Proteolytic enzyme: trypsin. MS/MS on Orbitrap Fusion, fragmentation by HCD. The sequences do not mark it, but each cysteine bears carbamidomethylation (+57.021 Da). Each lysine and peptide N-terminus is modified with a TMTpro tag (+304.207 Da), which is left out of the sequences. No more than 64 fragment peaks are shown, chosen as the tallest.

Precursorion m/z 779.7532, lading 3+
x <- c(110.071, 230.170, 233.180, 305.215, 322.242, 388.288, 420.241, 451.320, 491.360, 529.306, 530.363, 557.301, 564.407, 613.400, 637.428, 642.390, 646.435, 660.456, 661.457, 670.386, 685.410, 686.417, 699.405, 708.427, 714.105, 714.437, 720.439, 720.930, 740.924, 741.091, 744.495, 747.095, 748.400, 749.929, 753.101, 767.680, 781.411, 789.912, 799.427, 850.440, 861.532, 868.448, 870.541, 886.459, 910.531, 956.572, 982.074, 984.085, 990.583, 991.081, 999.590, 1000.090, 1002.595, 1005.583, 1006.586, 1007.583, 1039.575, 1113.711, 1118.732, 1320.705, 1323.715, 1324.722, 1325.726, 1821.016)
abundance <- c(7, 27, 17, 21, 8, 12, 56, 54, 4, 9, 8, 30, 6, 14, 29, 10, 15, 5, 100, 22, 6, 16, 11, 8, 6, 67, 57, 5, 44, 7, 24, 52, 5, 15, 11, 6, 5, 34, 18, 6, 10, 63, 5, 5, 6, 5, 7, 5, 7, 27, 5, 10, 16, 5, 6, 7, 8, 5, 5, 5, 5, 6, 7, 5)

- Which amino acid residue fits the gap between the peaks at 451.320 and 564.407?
  The observed gap, 113.087, agrees with the residue mass of leucine or isoleucine (L/I), 113.084.

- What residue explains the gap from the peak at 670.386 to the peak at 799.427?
  The gap comes to 129.041. The residue that fits is glutamate (E), residue mass 129.043.

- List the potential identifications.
  DHIES(ph)PKT(ph)PIK
Probability: 0.99

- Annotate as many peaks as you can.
    661.46 y3
  868.45 b5-H3PO4
  420.24 b1
  451.32 y1
  747.10 precursor-H3PO4 3+
  789.91 b8-H3PO4 2+
  557.30 b2
  637.43 y6-H3PO4 2+
  744.50 y4-H3PO4
  670.39 b3
  305.22 intact tag
  799.43 b4
  686.42 y6 2+
  699.41 b7-H3PO4 2+
  642.39 a3
  529.31 a2
  530.36 int PK
  110.07 imm. H
  564.41 y2
  781.41 b4-H2O
  748.40 b7 2+
  720.93 y7-H3PO4 2+

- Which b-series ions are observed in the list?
  b1, b2, b3, b4 and b7.